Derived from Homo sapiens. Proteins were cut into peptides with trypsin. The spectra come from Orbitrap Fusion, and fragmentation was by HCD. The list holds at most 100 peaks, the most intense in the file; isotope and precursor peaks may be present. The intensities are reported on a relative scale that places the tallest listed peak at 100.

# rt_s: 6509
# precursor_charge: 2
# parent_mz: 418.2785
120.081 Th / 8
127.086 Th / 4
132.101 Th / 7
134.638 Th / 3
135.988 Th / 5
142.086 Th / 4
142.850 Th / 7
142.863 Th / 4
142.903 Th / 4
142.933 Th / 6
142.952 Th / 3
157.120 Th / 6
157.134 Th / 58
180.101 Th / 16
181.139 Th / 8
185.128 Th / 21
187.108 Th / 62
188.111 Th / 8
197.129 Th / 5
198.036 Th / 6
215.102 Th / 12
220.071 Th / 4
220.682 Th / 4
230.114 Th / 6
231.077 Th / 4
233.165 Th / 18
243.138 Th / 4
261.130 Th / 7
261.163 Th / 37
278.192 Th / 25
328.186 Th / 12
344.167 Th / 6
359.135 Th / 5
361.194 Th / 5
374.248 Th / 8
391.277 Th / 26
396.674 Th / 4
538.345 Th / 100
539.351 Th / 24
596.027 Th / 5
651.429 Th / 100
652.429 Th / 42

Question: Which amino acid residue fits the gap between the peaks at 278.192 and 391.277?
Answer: Subtraction gives 113.085, which matches the residue mass of leucine or isoleucine (L/I) (113.084).

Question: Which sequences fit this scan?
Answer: ALLFIPR[+6.0201]
Certainty: 99%
Alternatives: nothing close

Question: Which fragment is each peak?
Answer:
* 538.345 = y4
* 651.429 = y5
* 157.134 = a2
* 652.429 = y5 iso1
* 261.163 = y2-NH3
* 391.277 = y3
* 278.192 = y2
* 539.351 = y4 iso1
* 185.128 = b2
* 120.081 = immonium F
* 181.139 = y1
* 374.248 = y3-NH3